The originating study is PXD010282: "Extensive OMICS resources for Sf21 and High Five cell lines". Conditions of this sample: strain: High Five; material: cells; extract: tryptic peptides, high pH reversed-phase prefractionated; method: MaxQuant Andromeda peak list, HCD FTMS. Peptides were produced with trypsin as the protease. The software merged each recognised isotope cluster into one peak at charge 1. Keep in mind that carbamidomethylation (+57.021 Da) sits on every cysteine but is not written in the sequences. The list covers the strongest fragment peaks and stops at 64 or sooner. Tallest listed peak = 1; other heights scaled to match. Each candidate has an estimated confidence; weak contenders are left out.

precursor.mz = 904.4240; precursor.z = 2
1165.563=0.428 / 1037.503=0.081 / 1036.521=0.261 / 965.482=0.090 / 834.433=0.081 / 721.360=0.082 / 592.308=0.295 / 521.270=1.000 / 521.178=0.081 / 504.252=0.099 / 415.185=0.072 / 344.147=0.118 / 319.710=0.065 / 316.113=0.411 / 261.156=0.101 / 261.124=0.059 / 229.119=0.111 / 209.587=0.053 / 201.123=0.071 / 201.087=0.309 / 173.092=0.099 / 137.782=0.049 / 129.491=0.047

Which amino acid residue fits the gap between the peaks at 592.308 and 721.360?
Here the gap is 129.052, a match for glutamate (E) with its residue mass of 129.043.

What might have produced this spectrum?
AEDLDVEAMLEAPYNK, probability 99%

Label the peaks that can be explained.
173.092 -> a2, 201.087 -> b2, 201.123 -> internal DL-CO, 229.119 -> internal DL, 261.124 -> internal PY, 261.156 -> y2, 316.113 -> b3, 344.147 -> internal DLD, 415.185 -> internal DVEA, 504.252 -> y4-NH3, 521.270 -> y4, 592.308 -> y5, 721.360 -> y6, 834.433 -> y7, 965.482 -> y8, 1036.521 -> y9, 1165.563 -> y10

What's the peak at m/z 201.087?
Identity of m/z 201.087: b2 - the first 2 residues (AE), charge 1+.

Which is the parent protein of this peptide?
RNA-binding protein 39 (LOC113501455, A0A7E5WDA1, Trichoplusia ni), residues 2 to 17.

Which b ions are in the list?
b2 and b3.

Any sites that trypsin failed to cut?
Missed sites: 0.